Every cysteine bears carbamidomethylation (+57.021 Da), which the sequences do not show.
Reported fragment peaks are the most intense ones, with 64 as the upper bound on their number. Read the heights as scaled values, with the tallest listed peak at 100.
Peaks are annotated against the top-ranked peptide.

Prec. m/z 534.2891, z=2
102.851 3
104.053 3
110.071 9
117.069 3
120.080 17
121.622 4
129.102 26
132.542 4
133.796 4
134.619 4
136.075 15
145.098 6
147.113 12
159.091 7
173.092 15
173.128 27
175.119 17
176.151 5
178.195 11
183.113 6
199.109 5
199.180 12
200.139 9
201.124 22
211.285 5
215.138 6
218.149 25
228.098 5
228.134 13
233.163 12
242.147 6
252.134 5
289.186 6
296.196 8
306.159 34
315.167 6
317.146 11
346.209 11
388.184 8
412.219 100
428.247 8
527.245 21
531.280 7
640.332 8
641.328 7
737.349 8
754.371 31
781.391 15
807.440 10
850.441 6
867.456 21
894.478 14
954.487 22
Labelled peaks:
- y1-H2O, 129.102
- y1, 147.113
- a2, 173.128
- b2-H2O, 183.113
- y2-H2O, 200.139
- b2, 201.124
- y2, 218.149
- internal-LN, 228.134
- b3-H2O, 296.196
- y3, 315.167
- y4, 412.219
- b4, 428.247
- y5, 527.245
- y6, 640.332
- y7-NH3, 737.349
- y7, 754.371
- y8, 867.456
- y9, 954.487
Best match: LSLNIDPD(-18.01)AK
Confidence in the match: very likely
Close rivals: nothing close
Chemical formula: C47H78N12O16 | Monoisotopic mass: 1066.5659 Da | Share of listed intensity explained: 54% | Backbone bonds with an ion: 9 of 9 | Species: Homo sapiens | Residues the ladder does not order: none

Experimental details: organism=Homo sapiens. Conditions of this sample: material: retinal pigment epithelium, organelle-enriched fraction; clinical group: no AMD (Minnesota Grading System stage 1). Proteins were digested with trypsin. Spectra from Orbitrap Fusion Lumos.